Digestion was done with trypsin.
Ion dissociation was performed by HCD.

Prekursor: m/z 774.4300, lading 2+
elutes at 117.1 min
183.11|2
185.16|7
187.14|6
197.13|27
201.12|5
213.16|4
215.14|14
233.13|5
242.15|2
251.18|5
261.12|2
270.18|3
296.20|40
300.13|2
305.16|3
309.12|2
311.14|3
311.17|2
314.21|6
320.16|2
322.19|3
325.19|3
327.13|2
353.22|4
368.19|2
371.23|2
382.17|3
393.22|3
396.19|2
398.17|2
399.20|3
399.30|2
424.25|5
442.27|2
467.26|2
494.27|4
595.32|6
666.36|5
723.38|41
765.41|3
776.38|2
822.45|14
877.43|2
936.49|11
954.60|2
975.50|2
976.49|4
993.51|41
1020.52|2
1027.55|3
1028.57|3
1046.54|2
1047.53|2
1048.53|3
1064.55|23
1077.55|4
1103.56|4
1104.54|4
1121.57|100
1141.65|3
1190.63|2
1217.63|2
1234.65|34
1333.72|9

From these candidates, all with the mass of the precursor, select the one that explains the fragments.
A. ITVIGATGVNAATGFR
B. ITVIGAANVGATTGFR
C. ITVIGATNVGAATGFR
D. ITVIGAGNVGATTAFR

Candidate D. Count of matched b and y ions: 8 for A, 8 for B, 8 for C and 15 for D.

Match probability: 0.99
Annotated peaks:
int TV-H2O 183.11
int VI-CO 185.16
a(2)+ 187.14
b(2)-H2O+ 197.13
int TV 201.12
int VI 213.16
b(2)+ 215.14
int IGA 242.15
int VIG 270.18
b(3)-H2O+ 296.20
int GAGN 300.13
y(2)-NH3+ 305.16
b(3)+ 314.21
int TAF 320.16
y(2)+ 322.19
int TVIG 371.23
y(3)+ 393.22
y(4)+ 494.27
y(5)+ 595.32
y(6)+ 666.36
y(7)+ 723.38
y(8)+ 822.45
y(9)+ 936.49
y(10)-H2O+ 975.50
y(10)-NH3+ 976.49
y(10)+ 993.51
y(11)-H2O+ 1046.54
y(11)-NH3+ 1047.53
y(11)+ 1064.55
y(12)-H2O+ 1103.56
y(12)-NH3+ 1104.54
y(12)+ 1121.57
y(13)-NH3+ 1217.63
y(13)+ 1234.65
y(14)+ 1333.72